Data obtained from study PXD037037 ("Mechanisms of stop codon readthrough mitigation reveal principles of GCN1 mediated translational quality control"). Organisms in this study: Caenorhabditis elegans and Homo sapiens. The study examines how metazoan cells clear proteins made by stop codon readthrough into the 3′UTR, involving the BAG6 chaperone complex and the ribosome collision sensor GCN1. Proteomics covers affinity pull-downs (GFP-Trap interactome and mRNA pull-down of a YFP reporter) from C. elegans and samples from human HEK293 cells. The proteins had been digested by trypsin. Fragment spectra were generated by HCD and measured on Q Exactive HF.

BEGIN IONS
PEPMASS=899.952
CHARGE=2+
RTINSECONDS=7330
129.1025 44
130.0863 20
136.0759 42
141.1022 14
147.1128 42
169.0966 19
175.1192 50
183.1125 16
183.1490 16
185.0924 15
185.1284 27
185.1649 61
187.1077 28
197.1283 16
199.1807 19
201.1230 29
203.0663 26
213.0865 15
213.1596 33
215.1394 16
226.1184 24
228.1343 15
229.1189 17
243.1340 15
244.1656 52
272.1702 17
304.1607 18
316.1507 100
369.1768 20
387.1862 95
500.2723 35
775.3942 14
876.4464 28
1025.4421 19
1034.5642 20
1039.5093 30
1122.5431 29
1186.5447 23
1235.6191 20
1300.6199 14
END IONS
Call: SDIALIM(ox)YTSGTTGQPK
Conf.: 99%
Modifications: oxidation on M7
Molecular formula: C77H127N19O28S
Theoretical neutral mass: 1797.8819 Da
Share of listed intensity explained: 61%
Bond coverage: 10 of 16
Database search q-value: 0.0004
Protein's organism: Caenorhabditis elegans
Observed mass: 1797.889 Da
Fragment annotation:
b(3)	316.1507
b(4)	387.1862
y(2)	244.1656
y(1)-H2O	129.1025
immonium Y	136.0759
y(1)	147.1128
b(5)	500.2723
y(10)	1039.5093
y(11)-CH4SO	1122.5431
internal DI-CO	201.1230
y(9)	876.4464
internal IA	185.1284
b(2)	203.0663
internal QP	226.1184
y(11)	1186.5447
b(4)-H2O	369.1768
y(1)-NH3	130.0863
internal DI	229.1189
y(8)	775.3942